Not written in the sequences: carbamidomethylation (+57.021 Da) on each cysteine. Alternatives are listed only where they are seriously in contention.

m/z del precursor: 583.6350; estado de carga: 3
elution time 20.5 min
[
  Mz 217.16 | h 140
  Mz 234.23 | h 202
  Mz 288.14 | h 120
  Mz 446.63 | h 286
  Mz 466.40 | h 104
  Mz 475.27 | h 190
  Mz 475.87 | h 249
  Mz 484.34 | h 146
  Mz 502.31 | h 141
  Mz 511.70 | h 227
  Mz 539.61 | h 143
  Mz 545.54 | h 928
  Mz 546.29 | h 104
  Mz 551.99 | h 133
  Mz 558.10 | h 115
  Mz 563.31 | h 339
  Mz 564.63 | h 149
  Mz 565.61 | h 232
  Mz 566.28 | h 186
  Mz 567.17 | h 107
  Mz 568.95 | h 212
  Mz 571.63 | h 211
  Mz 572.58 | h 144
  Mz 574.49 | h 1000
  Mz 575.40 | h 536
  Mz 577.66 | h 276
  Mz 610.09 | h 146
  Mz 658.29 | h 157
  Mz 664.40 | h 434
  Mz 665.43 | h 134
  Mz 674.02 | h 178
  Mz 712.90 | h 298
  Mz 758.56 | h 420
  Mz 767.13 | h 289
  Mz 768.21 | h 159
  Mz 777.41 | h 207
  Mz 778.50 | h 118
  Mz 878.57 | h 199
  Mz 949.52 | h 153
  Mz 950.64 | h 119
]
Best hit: DTGEKLTIAEKEAESK
Certainty: high
Formula: C73H125N19O30
Monoisotopic mass: 1747.8840 Da
Mass error: -0.5 ppm
Bond coverage: 8 of 15
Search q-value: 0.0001
Observed mass: 1747.883 Da
Ions assigned:
m/z 234.23: y2 +SK
m/z 563.31: y5 +EAE
m/z 446.63: y8 2+ +AEK
m/z 610.09: y11 2+ +LTI
m/z 674.02: y12 2+ +K
m/z 767.13: y14 2+ +GE
m/z 545.54: y15 3+ +T
m/z 658.29: b12 2+
m/z 758.56: b14 2+ +AE
m/z 217.16: b2 or y2-NH3
m/z 577.66: p-H2O 3+

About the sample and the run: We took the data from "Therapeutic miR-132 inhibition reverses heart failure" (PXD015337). The sample analysed here came from Rattus norvegicus. Sample details: material: neonatal rat cardiomyocytes, membrane protein fraction. Digestion was done with trypsin. For these measurements the instrument was Orbitrap Fusion Lumos. MS2 resolution: low (0.5 m/z tolerance).